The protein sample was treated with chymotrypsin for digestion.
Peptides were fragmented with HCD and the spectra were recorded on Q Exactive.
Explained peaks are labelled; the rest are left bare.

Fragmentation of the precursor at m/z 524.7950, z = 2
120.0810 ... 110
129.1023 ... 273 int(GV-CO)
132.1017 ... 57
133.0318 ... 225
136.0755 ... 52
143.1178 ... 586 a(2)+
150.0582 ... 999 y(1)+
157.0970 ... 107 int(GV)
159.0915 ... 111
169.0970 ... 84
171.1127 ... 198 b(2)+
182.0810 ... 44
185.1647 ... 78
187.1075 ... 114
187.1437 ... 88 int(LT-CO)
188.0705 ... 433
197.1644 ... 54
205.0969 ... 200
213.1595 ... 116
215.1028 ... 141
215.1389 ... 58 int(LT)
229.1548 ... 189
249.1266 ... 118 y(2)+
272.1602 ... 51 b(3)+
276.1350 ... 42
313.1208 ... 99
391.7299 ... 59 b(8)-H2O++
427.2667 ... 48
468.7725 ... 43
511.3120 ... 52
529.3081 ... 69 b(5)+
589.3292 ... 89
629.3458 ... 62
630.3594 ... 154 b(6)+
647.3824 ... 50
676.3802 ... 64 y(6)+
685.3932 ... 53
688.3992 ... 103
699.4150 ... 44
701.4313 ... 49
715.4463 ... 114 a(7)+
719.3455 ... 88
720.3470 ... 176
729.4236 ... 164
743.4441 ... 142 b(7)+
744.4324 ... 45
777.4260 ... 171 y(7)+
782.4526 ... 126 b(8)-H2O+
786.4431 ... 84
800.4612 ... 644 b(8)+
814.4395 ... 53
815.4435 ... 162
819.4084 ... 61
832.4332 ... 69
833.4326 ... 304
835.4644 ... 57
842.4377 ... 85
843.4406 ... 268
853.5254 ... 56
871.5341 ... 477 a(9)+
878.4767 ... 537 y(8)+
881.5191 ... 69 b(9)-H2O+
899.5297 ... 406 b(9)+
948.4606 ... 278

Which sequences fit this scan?
GLTTRTIGVM 0.99